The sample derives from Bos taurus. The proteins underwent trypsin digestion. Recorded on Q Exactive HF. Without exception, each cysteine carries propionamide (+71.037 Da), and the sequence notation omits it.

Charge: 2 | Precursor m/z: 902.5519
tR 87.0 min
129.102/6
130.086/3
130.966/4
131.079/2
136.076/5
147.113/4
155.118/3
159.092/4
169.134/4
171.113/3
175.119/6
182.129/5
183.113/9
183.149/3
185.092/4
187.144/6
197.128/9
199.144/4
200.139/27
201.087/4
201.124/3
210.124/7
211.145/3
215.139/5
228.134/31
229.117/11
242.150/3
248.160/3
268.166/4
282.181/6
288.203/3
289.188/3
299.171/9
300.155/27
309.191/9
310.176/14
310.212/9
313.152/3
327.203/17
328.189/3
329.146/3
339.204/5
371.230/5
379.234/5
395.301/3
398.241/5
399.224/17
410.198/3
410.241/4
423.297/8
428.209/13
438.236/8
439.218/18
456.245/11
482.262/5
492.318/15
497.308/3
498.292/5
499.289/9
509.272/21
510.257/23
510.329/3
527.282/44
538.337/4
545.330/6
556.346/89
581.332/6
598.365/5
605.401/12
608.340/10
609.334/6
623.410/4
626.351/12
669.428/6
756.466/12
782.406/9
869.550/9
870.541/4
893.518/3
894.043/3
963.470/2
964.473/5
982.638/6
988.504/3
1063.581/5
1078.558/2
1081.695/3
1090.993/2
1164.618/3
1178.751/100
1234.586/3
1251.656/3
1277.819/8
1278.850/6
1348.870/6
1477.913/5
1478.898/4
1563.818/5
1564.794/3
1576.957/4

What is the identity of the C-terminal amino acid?
Lysine, i.e. K.

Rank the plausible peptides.
QVVEAVPVLLSIPGLAAK (prob. 99%)

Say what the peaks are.
* 129.102 = y1-H2O
* 130.086 = y1-NH3
* 147.113 = y1
* 169.134 = int. VP-CO
* 171.113 = int. AV
* 183.149 = int. IP-CO
* 197.128 = int. VP
* 199.144 = int. VV
* 200.139 = a2
* 201.087 = int. EA
* 201.124 = y2-NH3
* 210.124 = b2-H2O
* 211.145 = int. IP
* 228.134 = b2
* 229.117 = int. VE
* 242.150 = int. GLA
* 268.166 = int. AVP
* 289.188 = y3
* 300.155 = int. VEA
* 309.191 = b3-H2O
* 310.176 = b3-NH3
* 310.212 = int. PVL
* 327.203 = b3
* 328.189 = int. VVE
* 339.204 = int. PGLA
* 399.224 = int. VVEA
* 410.241 = int. PGLAA
* 423.297 = int. PVLL
* 438.236 = b4-H2O
* 439.218 = b4-NH3
* 456.245 = b4
* 499.289 = a5
* 509.272 = b5-H2O
* 510.257 = b5-NH3
* 510.329 = int. PVLLS
* 527.282 = b5
* 556.346 = y6
* 608.340 = b6-H2O
* 623.410 = int. PVLLSI
* 626.351 = b6
* 669.428 = y7
* 756.466 = y8
* 869.550 = y9
* 894.043 = p-NH3++
* 982.638 = y10
* 1081.695 = y11
* 1178.751 = y12
* 1277.819 = y13
* 1477.913 = y15
* 1576.957 = y16

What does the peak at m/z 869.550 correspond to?
It is y9 at m/z 869.550: the last 9 residues (LSIPGLAAK), charge 1+.

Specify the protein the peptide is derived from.
Cytochrome P450 (CYP2D43, A0AAF6DLP2), residues 226 to 243; it is shared, with other genes numbering 1.

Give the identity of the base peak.
You are looking at y12 at m/z 1178.751, which corresponds to the last 12 residues (PVLLSIPGLAAK), charge 1+.

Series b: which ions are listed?
b2, b3, b4, b5 and b6.